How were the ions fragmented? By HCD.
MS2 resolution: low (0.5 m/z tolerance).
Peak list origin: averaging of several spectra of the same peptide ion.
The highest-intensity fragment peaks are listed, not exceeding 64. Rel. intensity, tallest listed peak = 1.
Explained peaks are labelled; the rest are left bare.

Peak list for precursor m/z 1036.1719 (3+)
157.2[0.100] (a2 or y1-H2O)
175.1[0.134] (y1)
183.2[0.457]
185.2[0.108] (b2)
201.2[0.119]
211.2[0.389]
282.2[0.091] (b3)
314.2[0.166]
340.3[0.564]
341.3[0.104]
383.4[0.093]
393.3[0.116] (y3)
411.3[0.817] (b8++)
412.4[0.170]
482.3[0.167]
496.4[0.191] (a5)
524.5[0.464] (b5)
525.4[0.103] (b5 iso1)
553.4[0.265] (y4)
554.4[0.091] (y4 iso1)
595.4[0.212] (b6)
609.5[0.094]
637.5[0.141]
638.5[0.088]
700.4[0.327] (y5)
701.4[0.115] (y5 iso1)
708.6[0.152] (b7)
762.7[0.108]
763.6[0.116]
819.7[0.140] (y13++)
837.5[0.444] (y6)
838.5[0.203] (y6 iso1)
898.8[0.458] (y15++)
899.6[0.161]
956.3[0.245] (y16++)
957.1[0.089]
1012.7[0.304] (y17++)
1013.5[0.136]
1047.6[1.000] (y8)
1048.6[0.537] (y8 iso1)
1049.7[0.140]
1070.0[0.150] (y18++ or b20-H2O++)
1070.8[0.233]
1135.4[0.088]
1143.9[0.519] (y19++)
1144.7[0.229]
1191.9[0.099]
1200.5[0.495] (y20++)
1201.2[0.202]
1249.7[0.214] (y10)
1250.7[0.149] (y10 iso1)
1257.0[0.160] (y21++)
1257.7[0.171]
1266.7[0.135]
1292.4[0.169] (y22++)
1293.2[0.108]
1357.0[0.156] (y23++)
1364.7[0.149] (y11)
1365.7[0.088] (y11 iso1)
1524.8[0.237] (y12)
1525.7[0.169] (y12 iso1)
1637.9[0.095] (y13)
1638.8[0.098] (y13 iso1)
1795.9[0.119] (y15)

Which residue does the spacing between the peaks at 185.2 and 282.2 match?
The gap equals 97.0 and corresponds to proline (P), which has a residue mass of 97.1.

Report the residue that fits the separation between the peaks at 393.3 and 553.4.
The gap comes to 160.1. The residue that fits is cysteine (C) with carbamidomethylation, residue mass 160.0.

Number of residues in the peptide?
Peptide length = 27 residues.

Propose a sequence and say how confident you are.
1. LAPLEAILFDIDGTLC(cam)DSDPIHFC(cam)AFR (prob. 99%)

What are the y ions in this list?
y1, y3, y4, y5, y6, y8, y10, y11, y12, y13, y15, y16, y17, y19, y20, y21, y22 and y23.

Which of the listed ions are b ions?
b2, b3, b5, b6, b7 and b8.

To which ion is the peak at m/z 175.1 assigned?
m/z 175.1 corresponds to y1, i.e. the last residue (R), charge 1+.